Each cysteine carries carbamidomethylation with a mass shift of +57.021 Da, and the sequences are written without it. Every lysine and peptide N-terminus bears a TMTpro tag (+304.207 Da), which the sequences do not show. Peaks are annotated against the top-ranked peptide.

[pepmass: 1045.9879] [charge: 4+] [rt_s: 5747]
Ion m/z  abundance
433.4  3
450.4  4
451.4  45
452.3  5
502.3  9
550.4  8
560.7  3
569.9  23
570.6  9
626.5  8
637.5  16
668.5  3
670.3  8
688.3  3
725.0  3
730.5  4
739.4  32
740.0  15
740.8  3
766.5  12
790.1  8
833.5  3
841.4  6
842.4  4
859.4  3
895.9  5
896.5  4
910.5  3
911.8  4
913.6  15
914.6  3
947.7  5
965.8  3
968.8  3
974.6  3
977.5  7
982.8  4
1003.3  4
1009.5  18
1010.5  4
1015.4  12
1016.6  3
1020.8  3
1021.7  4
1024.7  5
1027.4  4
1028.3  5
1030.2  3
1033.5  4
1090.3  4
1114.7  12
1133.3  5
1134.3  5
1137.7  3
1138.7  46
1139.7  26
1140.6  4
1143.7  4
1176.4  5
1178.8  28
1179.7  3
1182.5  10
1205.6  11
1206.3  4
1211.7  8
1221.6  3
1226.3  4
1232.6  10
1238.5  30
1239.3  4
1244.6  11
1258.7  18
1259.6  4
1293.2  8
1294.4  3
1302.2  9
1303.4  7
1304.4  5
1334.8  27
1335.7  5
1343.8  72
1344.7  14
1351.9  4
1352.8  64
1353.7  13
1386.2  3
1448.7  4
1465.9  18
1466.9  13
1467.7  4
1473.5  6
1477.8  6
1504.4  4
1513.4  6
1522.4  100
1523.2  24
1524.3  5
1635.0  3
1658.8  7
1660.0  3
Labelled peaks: y1-H2O at 433.4; y1 at 451.4; y1 iso1 at 452.3; y2 at 550.4; y7++ at 569.9; y8++ at 626.5; y3 at 637.5; y10++ at 739.4; y4 at 766.5; y12++ at 833.5; y5 at 913.6; y5 iso1 at 914.6; b18++ at 1114.7; y7 at 1138.7; y7 iso1 at 1139.7; b20++ at 1178.8; b9 at 1221.6; b21++ at 1258.7; b22++ at 1302.2; b23-H2O++ at 1343.8; b23++ at 1352.8; b12 at 1448.7; b25++ at 1465.9; y10 at 1477.8; b26++ at 1522.4
Possible peptides:
1. GPSSQEDESGGIEDS(+79.97)PDRGACSTPELPQFESVK, 80%
Precursor neutral mass: 4179.922 Da

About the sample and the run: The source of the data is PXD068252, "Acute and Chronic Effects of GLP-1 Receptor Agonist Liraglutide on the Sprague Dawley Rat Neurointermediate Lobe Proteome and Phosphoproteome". Organism of origin: Rattus norvegicus. Experimental condition: material: neurointermediate lobe of pituitary; strain: Sprague Dawley; fraction: 10. Digestion: trypsin. Fragmentation: CID; instrument: Orbitrap Fusion Lumos. Low-resolution MS/MS; allow 0.5 m/z on fragment masses.